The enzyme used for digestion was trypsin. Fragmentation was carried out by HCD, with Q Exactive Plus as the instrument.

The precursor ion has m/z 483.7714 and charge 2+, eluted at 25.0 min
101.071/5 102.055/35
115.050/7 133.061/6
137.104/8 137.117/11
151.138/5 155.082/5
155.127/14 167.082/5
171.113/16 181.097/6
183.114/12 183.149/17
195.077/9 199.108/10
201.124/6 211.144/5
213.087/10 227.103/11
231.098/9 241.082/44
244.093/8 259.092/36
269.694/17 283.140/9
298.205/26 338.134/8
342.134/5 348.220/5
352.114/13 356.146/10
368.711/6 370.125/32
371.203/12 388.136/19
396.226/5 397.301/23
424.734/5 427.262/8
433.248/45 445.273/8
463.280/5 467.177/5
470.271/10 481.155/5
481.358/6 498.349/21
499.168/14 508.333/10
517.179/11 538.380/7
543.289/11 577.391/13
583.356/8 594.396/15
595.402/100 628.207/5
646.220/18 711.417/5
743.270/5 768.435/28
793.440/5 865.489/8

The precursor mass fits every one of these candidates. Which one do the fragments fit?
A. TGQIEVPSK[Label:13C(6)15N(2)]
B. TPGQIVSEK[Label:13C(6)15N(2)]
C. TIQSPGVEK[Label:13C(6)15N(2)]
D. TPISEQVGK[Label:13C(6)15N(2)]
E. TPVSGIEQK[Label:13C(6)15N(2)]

B, sequence TPGQIVSEK[Label:13C(6)15N(2)]. Number of matched b and y ions: 3 for A, 9 for B, 3 for C, 5 for D and 5 for E.

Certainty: 99%
Annotation:
433.25,y8²⁺
102.06,Imm-E
768.44,y7
171.11,a2
155.13,y1
371.20,y3
137.12,y1-H2O
470.27,y4
199.11,b2
865.49,y8
583.36,y5
181.10,b2-H2O
711.42,y6
424.73,y8-NH3²⁺
101.07,Imm-Q